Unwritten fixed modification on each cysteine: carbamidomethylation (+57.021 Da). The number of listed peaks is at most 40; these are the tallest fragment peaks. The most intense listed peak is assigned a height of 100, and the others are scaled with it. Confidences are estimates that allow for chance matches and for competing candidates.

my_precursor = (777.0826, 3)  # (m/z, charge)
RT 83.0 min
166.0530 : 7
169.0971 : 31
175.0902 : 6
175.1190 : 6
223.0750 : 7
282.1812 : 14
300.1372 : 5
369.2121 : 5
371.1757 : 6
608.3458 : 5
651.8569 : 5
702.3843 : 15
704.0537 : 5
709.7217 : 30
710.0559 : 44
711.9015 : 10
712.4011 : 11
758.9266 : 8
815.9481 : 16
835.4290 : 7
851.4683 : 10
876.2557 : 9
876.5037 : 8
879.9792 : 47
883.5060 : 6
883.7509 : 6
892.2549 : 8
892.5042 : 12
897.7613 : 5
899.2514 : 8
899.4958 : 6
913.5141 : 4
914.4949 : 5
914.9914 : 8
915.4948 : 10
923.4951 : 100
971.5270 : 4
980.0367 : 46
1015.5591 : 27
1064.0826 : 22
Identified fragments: 175.1190 -> y1 +R | 835.4290 -> y7 | 608.3458 -> y10++ +PR[Dimethyl]V | 651.8569 -> y11++ +S | 702.3843 -> y12++ +T | 758.9266 -> y13++ +L | 815.9481 -> y14++ +N | 851.4683 -> y15++ +A | 879.9792 -> y16++ +G | 923.4951 -> y17++ +S | 980.0367 -> y18++ +L | 1015.5591 -> y19++ +A | 1064.0826 -> y20++ +P | 709.7217 -> y20+++ | 300.1372 -> b3 +MAP | 371.1757 -> b4 +A | 914.4949 -> y17-H2O++ | 914.9914 -> y17-NH3++ | 971.5270 -> y18-NH3++ | 175.0902 -> a2 | 169.0971 -> internal-AP | 282.1812 -> internal-PAL | 369.2121 -> internal-PALS | 710.0559 -> y20+++ isotope | 915.4948 -> y17-NH3++ isotope
Peptide call: MAPALSGANLTSPR[Dimethyl]VPLSAYER, 85%
Modifications: dimethylation on R14
Formula: C102H169N29O31S
Calculated monoisotopic mass: 2328.2260 Da
Error: -0.0 ppm
Matched intensity: 81%
Cleavages seen: 13 of 21
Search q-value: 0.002
Protein: Serine/arginine repetitive matrix protein 2 (SRRM2, Q9UQ35)
Protein positions: 2371-2392
Taxon: Homo sapiens
Neutral mass: 2328.226 Da

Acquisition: Origin (species): Homo sapiens. The protein sample was treated with trypsin for digestion. These are HCD spectra.